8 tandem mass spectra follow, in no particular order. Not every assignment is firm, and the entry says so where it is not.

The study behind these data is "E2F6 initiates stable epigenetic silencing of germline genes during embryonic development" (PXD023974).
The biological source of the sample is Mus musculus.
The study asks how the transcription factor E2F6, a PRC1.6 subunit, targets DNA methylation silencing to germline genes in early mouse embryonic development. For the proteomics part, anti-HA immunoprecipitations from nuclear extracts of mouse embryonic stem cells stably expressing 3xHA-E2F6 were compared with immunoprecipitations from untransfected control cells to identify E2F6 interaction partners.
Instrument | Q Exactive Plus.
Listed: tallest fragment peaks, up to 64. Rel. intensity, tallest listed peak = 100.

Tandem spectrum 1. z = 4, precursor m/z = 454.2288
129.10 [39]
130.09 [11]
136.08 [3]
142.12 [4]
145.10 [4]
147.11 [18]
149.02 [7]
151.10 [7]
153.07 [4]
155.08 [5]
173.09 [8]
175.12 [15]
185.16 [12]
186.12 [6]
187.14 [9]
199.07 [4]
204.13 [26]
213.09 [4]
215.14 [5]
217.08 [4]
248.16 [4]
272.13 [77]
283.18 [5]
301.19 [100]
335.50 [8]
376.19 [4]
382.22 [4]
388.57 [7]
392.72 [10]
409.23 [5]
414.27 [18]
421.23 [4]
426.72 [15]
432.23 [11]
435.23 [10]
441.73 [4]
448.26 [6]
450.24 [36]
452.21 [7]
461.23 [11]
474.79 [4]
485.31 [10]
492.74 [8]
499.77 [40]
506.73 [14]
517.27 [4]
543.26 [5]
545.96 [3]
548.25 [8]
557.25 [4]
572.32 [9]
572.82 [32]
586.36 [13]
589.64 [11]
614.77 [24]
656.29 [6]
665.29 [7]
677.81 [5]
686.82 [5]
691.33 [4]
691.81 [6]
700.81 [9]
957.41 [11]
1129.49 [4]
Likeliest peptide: RDPPRETC(cam)TDTALPGK
Conf.: high, 99%
Protein match: Lamina-associated polypeptide 2, isoforms alpha/zeta (Tmpo, Q61033)
Protein's organism: Mus musculus
Explained peaks:
129.10	y1-H2O
130.09	y1-NH3
145.10	int. TA-CO
147.11	y1
151.10	y3^2
155.08	int. PG
173.09	int. TA
186.12	y2-H2O
199.07	int. TD-H2O
204.13	y2
213.09	int. DP
217.08	int. TD
272.13	b2
283.18	y3-H2O
301.19	y3
376.19	b6^2
414.27	y4
426.72	b7^2
485.31	y5
506.73	b8^2
548.25	b9-H2O^2
586.36	y6
614.77	b10^2
656.29	b11-H2O^2
665.29	b11^2
691.81	b12-H2O^2
700.81	b12^2

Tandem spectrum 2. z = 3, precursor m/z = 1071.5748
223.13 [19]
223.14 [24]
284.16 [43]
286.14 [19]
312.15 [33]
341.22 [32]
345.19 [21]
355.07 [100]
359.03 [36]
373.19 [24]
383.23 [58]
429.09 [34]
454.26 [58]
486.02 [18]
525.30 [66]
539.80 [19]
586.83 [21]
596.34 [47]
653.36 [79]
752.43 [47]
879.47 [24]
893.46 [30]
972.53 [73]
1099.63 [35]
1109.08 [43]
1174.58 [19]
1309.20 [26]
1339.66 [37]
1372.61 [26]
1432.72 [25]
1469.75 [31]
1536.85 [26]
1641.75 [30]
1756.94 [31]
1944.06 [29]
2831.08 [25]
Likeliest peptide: unidentified

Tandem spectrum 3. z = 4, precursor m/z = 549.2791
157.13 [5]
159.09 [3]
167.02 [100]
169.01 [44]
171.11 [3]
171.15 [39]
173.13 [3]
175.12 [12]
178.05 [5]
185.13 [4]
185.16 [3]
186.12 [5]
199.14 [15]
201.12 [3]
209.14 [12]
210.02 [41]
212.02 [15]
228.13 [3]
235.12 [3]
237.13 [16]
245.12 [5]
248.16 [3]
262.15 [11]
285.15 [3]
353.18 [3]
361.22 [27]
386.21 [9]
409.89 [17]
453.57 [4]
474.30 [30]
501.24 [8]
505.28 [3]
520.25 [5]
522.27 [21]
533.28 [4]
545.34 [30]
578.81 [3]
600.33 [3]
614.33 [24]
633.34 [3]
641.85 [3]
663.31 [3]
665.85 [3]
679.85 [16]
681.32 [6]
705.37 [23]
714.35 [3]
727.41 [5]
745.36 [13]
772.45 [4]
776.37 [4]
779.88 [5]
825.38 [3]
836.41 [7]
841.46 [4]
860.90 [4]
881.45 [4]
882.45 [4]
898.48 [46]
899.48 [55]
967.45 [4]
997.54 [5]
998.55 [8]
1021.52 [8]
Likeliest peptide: HVEESVKPHLAMMC(cam)ALVSR
Conf.: high, 99%
Protein match: TNF receptor-associated factor 4 (Traf4, Q61382)
Protein's organism: Mus musculus
Explained peaks:
175.12	y1
209.14	a2
237.13	b2
245.12	y2-NH3
262.15	y2
361.22	y3
386.21	b10^3
409.89	b11^3
453.57	b12^3
474.30	y4
522.27	b9^2
545.34	y5
578.81	b10^2
614.33	b11^2
663.31	b6-H2O
679.85	b12^2
681.32	b6
705.37	y6
745.36	b13^2
825.38	b14^2
836.41	y7
860.90	b15^2
967.45	y8

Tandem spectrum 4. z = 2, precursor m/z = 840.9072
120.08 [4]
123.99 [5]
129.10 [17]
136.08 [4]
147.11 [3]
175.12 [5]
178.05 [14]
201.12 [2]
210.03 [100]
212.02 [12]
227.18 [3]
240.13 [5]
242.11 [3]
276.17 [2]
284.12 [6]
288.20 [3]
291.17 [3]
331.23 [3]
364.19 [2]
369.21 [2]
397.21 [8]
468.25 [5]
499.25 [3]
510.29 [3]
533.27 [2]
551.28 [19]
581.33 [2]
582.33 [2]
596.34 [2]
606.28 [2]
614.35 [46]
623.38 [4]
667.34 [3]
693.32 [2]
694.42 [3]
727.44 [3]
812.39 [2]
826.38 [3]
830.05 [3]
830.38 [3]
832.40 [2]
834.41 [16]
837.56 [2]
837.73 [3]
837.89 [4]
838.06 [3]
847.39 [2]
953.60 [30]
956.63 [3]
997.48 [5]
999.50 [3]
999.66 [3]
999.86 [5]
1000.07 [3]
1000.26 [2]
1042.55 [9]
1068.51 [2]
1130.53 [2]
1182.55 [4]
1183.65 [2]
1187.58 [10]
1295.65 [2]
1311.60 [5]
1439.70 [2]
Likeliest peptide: (ac)-AQKENAYPWPYGSK
Conf.: high, 99%
Protein match: Aurora kinase B (Aurkb, O70126)
Protein's organism: Mus musculus
Explained peaks:
129.10	y1-H2O
136.08	Imm-Y
147.11	y1
242.11	b2
291.17	y3
499.25	b4
533.27	y5-H2O
551.28	y5
832.40	parent-NH3^2
834.41	y7
847.39	b7
997.48	y8
1068.51	y9
1130.53	b9
1182.55	y10
1311.60	y11
1439.70	y12

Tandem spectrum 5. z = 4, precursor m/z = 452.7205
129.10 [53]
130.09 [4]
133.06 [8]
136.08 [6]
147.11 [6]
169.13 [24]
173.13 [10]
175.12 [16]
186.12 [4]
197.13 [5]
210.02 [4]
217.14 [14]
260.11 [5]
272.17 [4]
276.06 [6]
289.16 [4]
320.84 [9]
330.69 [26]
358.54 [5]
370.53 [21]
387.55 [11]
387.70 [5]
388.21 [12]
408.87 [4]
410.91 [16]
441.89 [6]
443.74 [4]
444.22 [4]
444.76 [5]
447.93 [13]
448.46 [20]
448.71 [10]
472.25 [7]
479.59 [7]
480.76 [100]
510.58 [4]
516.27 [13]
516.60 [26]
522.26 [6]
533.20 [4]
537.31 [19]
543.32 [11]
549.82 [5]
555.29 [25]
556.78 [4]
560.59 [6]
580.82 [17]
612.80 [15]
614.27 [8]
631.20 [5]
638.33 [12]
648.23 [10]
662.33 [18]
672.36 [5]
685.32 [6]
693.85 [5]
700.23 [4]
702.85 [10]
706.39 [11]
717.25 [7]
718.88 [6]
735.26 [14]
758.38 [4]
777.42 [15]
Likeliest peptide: KDC(cam)EDSLGKDSLRER
Conf.: high, 99%
Protein match: MAX gene-associated protein (Mga, A2AWL7)
Protein's organism: Mus musculus
Explained peaks:
175.12	y1
186.12	int. GK
276.06	int. DC(cam)
320.84	y8^3
330.69	y5^2
358.54	y9^3
387.55	y10^3
388.21	y6^2
443.74	y7-NH3^2
448.46	parent-NH3^4
448.71	parent-NH3^4 isotope
472.25	y8-NH3^2
480.76	y8^2
533.20	b4
537.31	y9^2
560.59	y14^3
580.82	y10^2
631.20	b5-NH3
638.33	y11^2
648.23	b5
693.85	y12-H2O^2
702.85	y12^2
717.25	b6-H2O
735.26	b6
758.38	y6-NH3

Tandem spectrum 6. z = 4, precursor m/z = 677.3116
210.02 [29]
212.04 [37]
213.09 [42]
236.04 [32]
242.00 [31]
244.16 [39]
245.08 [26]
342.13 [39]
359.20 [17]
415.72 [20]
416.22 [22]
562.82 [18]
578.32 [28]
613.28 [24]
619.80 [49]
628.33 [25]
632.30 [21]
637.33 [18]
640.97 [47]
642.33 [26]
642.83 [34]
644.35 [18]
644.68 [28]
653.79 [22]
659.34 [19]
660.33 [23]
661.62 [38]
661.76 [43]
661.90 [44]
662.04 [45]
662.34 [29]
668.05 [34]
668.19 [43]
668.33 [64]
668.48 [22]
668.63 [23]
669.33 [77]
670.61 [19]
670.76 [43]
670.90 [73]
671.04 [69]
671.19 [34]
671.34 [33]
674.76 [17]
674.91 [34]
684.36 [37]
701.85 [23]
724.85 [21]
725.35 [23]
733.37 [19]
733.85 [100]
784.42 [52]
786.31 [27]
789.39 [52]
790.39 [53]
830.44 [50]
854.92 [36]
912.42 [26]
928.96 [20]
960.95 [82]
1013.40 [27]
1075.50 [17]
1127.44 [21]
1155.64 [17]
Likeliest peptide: no peptide assigned

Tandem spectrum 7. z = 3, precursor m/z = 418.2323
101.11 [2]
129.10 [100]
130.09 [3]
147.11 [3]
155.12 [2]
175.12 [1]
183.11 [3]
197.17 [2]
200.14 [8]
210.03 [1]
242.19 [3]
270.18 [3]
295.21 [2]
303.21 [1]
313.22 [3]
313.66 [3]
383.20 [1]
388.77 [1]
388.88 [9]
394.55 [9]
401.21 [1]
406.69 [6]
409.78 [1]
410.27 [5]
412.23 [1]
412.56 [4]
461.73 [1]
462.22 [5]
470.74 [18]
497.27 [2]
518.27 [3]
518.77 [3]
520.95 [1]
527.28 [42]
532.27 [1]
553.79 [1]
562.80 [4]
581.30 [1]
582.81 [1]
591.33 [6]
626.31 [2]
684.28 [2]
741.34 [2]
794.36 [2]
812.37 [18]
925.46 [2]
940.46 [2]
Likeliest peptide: AKLKADRYC(cam)K
Conf.: high, 99%
Protein match: Protein FRG1 (Frg1, P97376)
Protein's organism: Mus musculus
Explained peaks:
101.11	Imm-K
129.10	y1-H2O
130.09	y1-NH3
147.11	y1
183.11	b2-NH3
200.14	b2
242.19	int. KL
295.21	b3-H2O
313.22	b3
313.66	y4^2
394.55	y9^3
406.69	y6^2
412.23	parent-H2O^3
412.56	parent-NH3^3
461.73	y7-H2O^2
462.22	y7-NH3^2
470.74	y7^2
518.27	y8-H2O^2
518.77	y8-NH3^2
527.28	y8^2
553.79	b9^2
582.81	y9-NH3^2
591.33	y9^2
626.31	y4
741.34	y5
794.36	y6-H2O
812.37	y6
940.46	y7

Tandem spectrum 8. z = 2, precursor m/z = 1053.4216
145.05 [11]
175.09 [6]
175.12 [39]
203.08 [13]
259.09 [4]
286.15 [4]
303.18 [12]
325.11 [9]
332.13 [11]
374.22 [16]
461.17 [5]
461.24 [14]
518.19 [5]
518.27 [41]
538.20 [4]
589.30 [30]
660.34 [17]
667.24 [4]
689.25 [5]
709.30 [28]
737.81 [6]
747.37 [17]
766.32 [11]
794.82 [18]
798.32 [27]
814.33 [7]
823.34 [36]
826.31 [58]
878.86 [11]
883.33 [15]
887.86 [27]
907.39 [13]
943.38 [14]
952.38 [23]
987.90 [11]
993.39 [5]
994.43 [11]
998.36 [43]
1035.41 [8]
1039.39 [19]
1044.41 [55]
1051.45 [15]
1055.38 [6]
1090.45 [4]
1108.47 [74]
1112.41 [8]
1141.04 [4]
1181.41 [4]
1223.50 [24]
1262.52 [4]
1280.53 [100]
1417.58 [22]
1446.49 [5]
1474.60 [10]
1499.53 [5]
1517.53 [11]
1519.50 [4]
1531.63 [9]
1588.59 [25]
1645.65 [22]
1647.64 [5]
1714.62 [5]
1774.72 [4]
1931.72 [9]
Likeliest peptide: MAEEGGGGHGDGGSC(cam)SAAGSAQR
Conf.: high, 99%
Protein match: F-box only protein 28 (Fbxo28, Q8BIG4)
Protein's organism: Mus musculus
Explained peaks:
175.09	a2
175.12	y1
203.08	b2
259.09	int. EE
286.15	y2-NH3
303.18	y2
332.13	b3
374.22	y3
461.17	b4
461.24	y4
518.19	b5
518.27	y5
589.30	y6
660.34	y7
689.25	b8
709.30	y15^2
737.81	y16^2
747.37	y8
766.32	y17^2
794.82	y18^2
798.32	a9
814.33	y19-H2O^2
823.34	y19^2
826.31	b9
878.86	y20-H2O^2
883.33	b10
887.86	y20^2
907.39	y9
943.38	y21-H2O^2
952.38	y21^2
987.90	y22^2
994.43	y10
998.36	b11
1044.41	parent-H2O^2
1051.45	y11
1055.38	b12
1108.47	y12
1112.41	b13
1223.50	y13
1262.52	y14-H2O
1280.53	y14
1417.58	y15
1446.49	b16
1474.60	y16
1499.53	b17-H2O
1517.53	b17
1531.63	y17
1714.62	b20-H2O
1774.72	y20
1931.72	b22